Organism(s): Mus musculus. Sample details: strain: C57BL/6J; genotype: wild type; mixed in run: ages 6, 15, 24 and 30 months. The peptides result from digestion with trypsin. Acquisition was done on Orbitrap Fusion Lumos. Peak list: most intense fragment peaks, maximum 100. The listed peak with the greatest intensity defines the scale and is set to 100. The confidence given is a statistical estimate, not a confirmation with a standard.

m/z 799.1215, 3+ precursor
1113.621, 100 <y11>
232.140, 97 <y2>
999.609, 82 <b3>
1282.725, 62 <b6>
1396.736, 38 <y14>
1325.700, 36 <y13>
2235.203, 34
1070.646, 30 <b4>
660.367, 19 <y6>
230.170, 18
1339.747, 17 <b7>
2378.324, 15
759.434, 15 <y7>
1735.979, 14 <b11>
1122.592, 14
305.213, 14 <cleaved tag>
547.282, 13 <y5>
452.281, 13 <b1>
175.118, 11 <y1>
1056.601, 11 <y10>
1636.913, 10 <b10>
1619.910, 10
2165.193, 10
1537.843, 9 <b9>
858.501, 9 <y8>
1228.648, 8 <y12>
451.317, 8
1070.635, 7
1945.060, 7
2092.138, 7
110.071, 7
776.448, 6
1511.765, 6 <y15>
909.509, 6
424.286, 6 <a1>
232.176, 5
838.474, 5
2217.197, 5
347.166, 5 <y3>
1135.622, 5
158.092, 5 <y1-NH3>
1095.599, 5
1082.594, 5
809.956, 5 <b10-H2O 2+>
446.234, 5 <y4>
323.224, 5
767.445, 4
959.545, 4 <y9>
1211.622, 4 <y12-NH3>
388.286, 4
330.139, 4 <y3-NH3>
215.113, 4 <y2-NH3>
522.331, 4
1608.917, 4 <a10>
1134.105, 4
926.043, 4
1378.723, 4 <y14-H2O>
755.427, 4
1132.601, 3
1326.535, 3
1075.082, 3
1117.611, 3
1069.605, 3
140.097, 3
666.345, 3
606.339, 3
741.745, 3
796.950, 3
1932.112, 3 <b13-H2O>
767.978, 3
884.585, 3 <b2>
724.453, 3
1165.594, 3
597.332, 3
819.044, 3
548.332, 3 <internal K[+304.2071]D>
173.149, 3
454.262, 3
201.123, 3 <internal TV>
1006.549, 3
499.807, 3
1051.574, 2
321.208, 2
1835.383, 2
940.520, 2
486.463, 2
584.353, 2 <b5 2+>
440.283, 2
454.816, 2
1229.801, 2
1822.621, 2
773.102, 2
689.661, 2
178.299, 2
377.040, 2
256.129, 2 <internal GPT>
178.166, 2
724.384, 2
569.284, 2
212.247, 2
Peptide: [+304.2071]-FK[+304.2071]DAPDGPTVVLTVDGR
Posterior probability: 0.99
Elemental formula: C95[13C]14H177N23[15N]4O32
Precursor mass error: +0.9 ppm
Backbone bonds with an ion: 16 of 16
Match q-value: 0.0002
Source protein: Coagulation factor XII (F12, Q80YC5)
Species: Mus musculus
Precursor neutral mass: 2394.343 Da